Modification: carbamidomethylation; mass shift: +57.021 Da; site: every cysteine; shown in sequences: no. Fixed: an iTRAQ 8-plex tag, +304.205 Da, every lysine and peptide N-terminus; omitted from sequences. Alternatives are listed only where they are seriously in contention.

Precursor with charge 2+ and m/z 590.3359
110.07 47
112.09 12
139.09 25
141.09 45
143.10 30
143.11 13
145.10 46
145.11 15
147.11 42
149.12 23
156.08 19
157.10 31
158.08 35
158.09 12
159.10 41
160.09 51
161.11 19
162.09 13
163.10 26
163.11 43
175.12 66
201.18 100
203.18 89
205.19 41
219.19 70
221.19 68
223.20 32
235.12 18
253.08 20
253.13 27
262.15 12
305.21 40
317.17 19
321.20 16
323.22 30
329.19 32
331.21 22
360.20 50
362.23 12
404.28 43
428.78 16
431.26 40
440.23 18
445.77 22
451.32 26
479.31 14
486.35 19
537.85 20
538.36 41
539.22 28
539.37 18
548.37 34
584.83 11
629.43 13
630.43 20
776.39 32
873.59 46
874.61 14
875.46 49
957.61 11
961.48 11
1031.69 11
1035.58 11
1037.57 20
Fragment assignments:
112.09 R-17 immonium
158.09 y1-17
175.12 y1
360.20 y3
404.28 b1
776.39 y7
Peptide call: VVTTDQGR
P(correct): 85%
Lower-ranked matches: -
Mods: only the fixed ones | Calculated monoisotopic mass: 1178.6562 Da | Mass error: +0.9 ppm | Cleavages seen: 3 of 7 | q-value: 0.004

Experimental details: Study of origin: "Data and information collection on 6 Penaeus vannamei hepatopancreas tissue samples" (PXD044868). The biological source of the sample is Penaeus vannamei. Sample conditions: material: hepatopancreas; treatment: white spot syndrome virus infection; time: 12 h post infection. The sample was digested using trypsin. Recorded on Q Exactive HF.